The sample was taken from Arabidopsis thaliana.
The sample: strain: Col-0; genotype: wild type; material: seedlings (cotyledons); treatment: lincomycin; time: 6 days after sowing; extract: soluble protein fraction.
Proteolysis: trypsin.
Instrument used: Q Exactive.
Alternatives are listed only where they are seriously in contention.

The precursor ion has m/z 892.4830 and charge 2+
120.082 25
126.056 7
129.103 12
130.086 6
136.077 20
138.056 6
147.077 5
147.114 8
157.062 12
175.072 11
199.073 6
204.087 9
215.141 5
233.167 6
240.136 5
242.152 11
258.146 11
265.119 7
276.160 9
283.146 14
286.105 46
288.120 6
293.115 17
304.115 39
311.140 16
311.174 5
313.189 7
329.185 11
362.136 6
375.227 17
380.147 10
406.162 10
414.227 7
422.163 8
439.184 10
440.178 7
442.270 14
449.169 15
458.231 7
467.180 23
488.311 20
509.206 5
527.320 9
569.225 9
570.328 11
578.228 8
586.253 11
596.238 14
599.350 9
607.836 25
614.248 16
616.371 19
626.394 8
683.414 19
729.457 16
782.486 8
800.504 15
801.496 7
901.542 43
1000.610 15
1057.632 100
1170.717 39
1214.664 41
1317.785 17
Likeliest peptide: SSEYFIGVTAIQIVEK (99%)
Chemical formula: C82H130N18O26; Cleavages seen: 13 of 15; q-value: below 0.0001; Measured neutral mass: 1782.951 Da
Fragment assignments: 147.114 [y1]; 276.160 [y2]; 375.227 [y3]; 488.311 [y4]; 616.371 [y5]; 729.457 [y6]; 901.542 [y8]; 1000.610 [y9]; 1057.632 [y10]; 1170.717 [y11]; 1317.785 [y12]; 175.072 [b2]; 304.115 [b3]; 467.180 [b4]; 614.248 [b5]; 129.103 [y1-H2O]; 130.086 [y1-NH3]; 258.146 [y2-H2O]; 599.350 [y5-NH3]; 782.486 [y7-H2O]; 442.270 [y8-H2O²⁺]; 157.062 [b2-H2O]; 286.105 [b3-H2O]; 449.169 [b4-H2O]; 596.238 [b5-H2O]; 147.077 [a2]; 439.184 [a4]; 586.253 [a5]; 242.152 [int(IQ)]; 265.119 [int(EY-CO)]; 283.146 [int(YF-CO)]; 293.115 [int(EY)]; 311.140 [int(YF)]; 313.189 [int(AIQ)]; 329.185 [int(GVTA)]; 362.136 [int(SEY-H2O)]; 380.147 [int(SEY)]; 120.082 [imm. F]; 136.077 [imm. Y]